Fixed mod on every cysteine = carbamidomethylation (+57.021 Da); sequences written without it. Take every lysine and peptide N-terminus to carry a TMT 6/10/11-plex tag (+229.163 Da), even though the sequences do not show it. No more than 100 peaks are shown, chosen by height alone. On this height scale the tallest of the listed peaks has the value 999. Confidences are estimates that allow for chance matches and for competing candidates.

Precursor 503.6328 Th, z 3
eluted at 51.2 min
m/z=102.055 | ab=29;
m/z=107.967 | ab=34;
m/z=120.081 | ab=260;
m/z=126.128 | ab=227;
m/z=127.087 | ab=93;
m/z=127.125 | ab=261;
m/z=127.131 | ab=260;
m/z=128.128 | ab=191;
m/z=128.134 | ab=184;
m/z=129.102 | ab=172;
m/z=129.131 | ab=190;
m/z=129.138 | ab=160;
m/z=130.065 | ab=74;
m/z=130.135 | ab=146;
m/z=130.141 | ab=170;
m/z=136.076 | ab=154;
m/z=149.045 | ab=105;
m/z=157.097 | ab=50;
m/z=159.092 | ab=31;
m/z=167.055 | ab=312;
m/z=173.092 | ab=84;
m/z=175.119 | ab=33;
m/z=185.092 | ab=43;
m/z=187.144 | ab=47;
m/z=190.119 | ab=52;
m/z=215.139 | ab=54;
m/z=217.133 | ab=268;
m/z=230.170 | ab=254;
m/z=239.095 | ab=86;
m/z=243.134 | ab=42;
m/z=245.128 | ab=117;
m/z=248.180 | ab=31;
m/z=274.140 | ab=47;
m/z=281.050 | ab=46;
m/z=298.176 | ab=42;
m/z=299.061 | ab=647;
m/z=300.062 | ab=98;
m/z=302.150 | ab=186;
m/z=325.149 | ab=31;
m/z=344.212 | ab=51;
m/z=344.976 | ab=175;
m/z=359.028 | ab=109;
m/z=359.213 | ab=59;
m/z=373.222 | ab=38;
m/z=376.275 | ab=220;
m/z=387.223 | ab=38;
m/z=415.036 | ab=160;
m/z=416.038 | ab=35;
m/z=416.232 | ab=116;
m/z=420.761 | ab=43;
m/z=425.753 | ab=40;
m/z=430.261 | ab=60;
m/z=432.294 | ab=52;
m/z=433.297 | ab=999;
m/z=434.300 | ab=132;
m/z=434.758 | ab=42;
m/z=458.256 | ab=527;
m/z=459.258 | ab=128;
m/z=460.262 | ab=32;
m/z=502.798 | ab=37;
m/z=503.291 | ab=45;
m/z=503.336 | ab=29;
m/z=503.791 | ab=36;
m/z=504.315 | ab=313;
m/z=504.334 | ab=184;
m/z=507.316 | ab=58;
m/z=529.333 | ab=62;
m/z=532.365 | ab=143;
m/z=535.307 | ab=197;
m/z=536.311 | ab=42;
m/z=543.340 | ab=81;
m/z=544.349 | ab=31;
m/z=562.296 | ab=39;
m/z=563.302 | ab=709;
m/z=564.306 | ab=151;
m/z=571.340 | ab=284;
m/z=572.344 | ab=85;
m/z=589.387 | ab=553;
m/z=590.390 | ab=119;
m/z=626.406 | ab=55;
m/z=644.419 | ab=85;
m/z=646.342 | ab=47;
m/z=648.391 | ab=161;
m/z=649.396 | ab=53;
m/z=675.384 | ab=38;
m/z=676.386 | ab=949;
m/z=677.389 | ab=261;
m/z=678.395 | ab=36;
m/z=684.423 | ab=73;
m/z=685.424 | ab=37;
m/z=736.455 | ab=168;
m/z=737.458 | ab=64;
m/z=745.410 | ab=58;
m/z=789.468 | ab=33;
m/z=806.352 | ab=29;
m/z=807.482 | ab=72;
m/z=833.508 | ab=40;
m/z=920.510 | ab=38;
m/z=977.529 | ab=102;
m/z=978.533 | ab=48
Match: EGFLPFGVGK
Reliability: 99%
Modifications: only the fixed ones | Elemental formula: C67[13C]8H115N13[15N]2O17 | Calculated mass: 1507.8804 Da | Mass error: -2.6 ppm | Intensity explained: 61% | Backbone bonds with an ion: 9 of 9 | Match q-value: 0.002 | Precursor neutral mass: 1507.877 Da | Order not shown by the fragments: none
Assignments: 102.055 immonium E, 120.081 immonium F, 126.128 reporter, 127.125 reporter, 127.131 reporter, 128.128 reporter, 128.134 reporter, 129.102 int. GV-CO, 129.131 reporter, 129.138 reporter, 130.135 reporter, 130.141 reporter, 157.097 int. GV, 217.133 int. PF-CO, 230.170 cleaved tag, 245.128 int. PF, 302.150 int. PFG, 359.213 b1+, 376.275 y1+, 416.232 b2+, 433.297 y2+, 434.300 y2+ isotope, 532.365 y3+, 535.307 a3+, 536.311 a3+ isotope, 563.302 b3+, 564.306 b3+ isotope, 589.387 y4+, 590.390 y4+ isotope, 648.391 a4+, 649.396 a4+ isotope, 676.386 b4+, 677.389 b4+ isotope, 678.395 b4+ 2nd isotope, 736.455 y5+, 737.458 y5+ isotope, 833.508 y6+, 920.510 b6+, 977.529 b7+, 978.533 b7+ isotope

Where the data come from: The sample under study is from Eriocheir sinensis. Recorded for this sample: material: androgenic gland. The peptides come from proteins digested with trypsin. Fragmentation: HCD; instrument: Q Exactive HF.